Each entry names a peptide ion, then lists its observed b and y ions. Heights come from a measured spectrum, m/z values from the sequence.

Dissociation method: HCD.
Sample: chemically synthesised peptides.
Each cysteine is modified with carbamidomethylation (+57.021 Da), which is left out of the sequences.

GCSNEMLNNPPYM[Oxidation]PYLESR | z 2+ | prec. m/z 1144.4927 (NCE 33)
175.1190 (12) "y1+"
262.1510 (23) "y2+"
391.1936 (19) "y3+"
504.2776 (12) "y4+"
548.1769 (12) "b5+"
634.8026 (35) "y10++"
679.2174 (15) "b6+"
764.3937 (88) "y6+"
792.3015 (8) "b7+"
911.4291 (15) "y7+"
1020.3873 (8) "b9+"
1171.5452 (23) "y9+"
1268.5980 (100) "y10+"
1382.6409 (12) "y11+"
1496.6838 (12) "y12+"

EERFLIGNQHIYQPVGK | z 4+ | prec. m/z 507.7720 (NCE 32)
147.1128 (9) "y1+"
200.6314 (6) "y4++"
204.1343 (54) "y2+"
281.6346 (1) "b4++"
303.2027 (9) "y3+"
338.1767 (2) "b5++"
400.2554 (69) "y4+"
414.2193 (2) "y11+++"
415.1936 (11) "b3+"
471.2638 (11) "y8++"
528.3140 (4) "y5+"
535.2931 (5) "y9++"
562.2620 (25) "b4+"
590.6652 (1) "y15+++"
592.3146 (11) "y10++"
612.8096 (20) "b10++"
620.8253 (100) "y11++"
633.6794 (2) "y16+++"
669.3517 (2) "b11++"
675.3461 (54) "b5+"
677.3673 (36) "y12++"
691.3774 (27) "y6+"
750.8834 (4) "b12++"
788.4301 (5) "b6+"
804.4614 (21) "y7+"
814.9126 (1) "b13++"
941.5203 (14) "y8+"
1087.5531 (1) "b9+"

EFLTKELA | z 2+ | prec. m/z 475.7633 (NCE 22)
203.1390 (16) "y2+"
277.1183 (30) "b2+"
332.1816 (4) "y3+"
337.7078 (33) "y6++"
390.2024 (3) "b3+"
411.2420 (4) "y7++"
431.2395 (6) "b7++"
460.2766 (41) "y4+"
561.3243 (100) "y5+"
674.4083 (86) "y6+"
748.3876 (6) "b6+"
821.4767 (3) "y7+"
861.4716 (13) "b7+"

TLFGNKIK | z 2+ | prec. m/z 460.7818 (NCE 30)
147.1128 (5) "y1+"
215.1390 (32) "b2+"
260.1969 (2) "y2+"
353.7159 (17) "y6++"
388.2918 (2) "y3+"
410.2580 (7) "y7++"
502.3347 (3) "y4+"
559.3562 (26) "y5+"
706.4246 (100) "y6+"
774.4509 (2) "b7+"
819.5087 (3) "y7+"

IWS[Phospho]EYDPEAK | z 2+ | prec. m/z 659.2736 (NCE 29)
147.1128 (21) "y1+"
218.1499 (20) "y2+"
300.1707 (49) "b2+"
444.2453 (100) "y4+"
467.1690 (9) "b3+"
559.2722 (18) "y5+"
602.7316 (10) "y9++"
722.3356 (24) "y6+"
851.3781 (22) "y7+"
1018.3765 (59) "y8+"

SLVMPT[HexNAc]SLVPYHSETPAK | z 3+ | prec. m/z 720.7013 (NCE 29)
147.1128 (3) "y1+"
201.1234 (72) "b2+"
300.1918 (100) "b3+"
315.2027 (10) "y3+"
416.2504 (5) "y4+"
431.2323 (10) "b4+"
515.2536 (6) "y9++"
545.2930 (1) "y5+"
632.3250 (5) "y6+"
664.8459 (5) "y12++"
764.8895 (34) "b12++"
769.3839 (3) "y7+"
865.4358 (9) "y14++"
930.9561 (4) "y15++"
980.4902 (8) "y16++"
1029.5000 (73) "y9+"
1128.5684 (16) "y10+"
1241.6525 (3) "y11+"
1328.6844 (5) "y12+"
1528.7716 (9) "b12+"